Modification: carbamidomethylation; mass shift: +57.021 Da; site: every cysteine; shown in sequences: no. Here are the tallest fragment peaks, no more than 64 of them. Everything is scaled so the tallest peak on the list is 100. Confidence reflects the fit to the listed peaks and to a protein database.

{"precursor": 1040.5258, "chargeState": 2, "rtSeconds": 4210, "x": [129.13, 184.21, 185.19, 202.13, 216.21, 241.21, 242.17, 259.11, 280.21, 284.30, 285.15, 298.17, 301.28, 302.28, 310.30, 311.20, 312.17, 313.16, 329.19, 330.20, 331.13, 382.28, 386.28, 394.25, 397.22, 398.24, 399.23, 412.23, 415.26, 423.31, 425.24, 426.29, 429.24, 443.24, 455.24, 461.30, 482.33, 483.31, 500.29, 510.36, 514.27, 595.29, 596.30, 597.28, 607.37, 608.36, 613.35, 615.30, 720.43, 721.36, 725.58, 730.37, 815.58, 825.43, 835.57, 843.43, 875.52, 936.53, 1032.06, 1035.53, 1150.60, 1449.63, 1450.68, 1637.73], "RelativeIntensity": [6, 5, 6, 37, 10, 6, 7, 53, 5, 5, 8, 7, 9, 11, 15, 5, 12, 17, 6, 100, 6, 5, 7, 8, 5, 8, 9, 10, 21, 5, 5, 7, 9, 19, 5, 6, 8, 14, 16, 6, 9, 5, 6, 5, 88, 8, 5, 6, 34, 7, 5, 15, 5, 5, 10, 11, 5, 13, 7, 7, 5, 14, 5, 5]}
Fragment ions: 129.13 y1-18, 184.21 b2-18, 185.19 b2-17, 202.13 b2, 241.21 b3-18, 242.17 b3-17, 259.11 b3, 302.28 a4, 310.30 y2, 312.17 b4-18, 313.16 b4-17, 330.20 b4, 415.26 a5, 423.31 y3, 425.24 b5-18, 426.29 b5-17, 443.24 b5, 510.36 y4, 607.37 y5, 608.36 y5 isotope, 613.35 b7-18, 720.43 y6, 721.36 y6 isotope, 725.58 y13^2+, 835.57 y7, 936.53 y8, 1035.53 y9, 1150.60 y10, 1449.63 y13, 1450.68 y13 isotope, 1637.73 y15
Ranked matches:
#1 NSGAISTPTTDVTDLPSIYK - 99%
Calculated monoisotopic mass: 2079.0372 Da; Backbone bonds with an ion: 14 of 19; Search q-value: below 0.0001; From protein: Putative virion structural protein 21 (SPN3US_0203, G5DEU6); Position in protein: 330-349; Stretches of unproven order: N1-S2, S6-T7, P8-T10, Y19-K20

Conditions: Sample origin: Salmonella phage SPN3US. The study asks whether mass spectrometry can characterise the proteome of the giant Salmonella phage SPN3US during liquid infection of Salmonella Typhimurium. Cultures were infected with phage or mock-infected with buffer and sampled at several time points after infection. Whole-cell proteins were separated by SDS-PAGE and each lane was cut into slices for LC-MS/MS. Recorded for this sample: material: cells; medium: M9CA medium with glucose. Protease: trypsin. For these measurements the instrument was Orbitrap Fusion Lumos. Fragments were measured at unit resolution, so match them within 0.5 m/z.